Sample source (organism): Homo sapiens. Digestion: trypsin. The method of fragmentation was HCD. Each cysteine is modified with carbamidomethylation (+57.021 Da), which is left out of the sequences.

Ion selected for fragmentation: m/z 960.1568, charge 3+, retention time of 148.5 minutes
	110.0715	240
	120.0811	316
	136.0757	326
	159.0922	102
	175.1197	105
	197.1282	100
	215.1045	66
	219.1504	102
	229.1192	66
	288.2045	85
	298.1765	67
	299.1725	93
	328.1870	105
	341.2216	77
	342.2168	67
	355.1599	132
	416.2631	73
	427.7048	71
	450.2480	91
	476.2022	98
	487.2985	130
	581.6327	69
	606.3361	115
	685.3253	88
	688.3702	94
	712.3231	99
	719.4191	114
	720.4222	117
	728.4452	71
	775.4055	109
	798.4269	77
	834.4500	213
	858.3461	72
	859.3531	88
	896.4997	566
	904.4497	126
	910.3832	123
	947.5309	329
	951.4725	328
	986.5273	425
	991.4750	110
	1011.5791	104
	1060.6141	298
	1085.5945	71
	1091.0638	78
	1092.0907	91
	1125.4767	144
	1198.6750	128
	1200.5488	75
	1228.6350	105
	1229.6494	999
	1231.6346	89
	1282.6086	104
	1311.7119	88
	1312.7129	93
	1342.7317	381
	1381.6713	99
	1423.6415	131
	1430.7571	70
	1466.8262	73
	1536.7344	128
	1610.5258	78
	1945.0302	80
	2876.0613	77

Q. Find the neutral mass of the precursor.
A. 2877.449 Da, which is the difference m/z − 1.00728 multiplied by 3.

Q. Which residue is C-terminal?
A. Arginine (R).

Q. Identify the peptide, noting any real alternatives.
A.
1. GRYCMQ(deam)LSQIQGLIGSVEEQLAQLR (95%)

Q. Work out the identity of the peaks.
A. 1229.6494 [y11], 986.5273 [y8], 1342.7317 [y12], 136.0757 [imm. Y], 1125.4767 [b9], 1423.6415 [b12], 487.2985 [y4], 1536.7344 [b13], 910.3832 [b7], 719.4191 [y13-18^2], 175.1197 [y1], 712.3231 [b12^2], 299.1725 [int(IQG)], 288.2045 [y2], 416.2631 [y3], 728.4452 [y6], 1085.5945 [y9]

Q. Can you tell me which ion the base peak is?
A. For m/z 1229.6494, the assignment is y11: the last 11 residues (GSVEEQLAQLR), charge 1+.

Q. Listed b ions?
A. b7, b9, b12 and b13.

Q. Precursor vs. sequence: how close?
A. Taking 960.1565 as the calculated m/z, the error equals +0.3 ppm.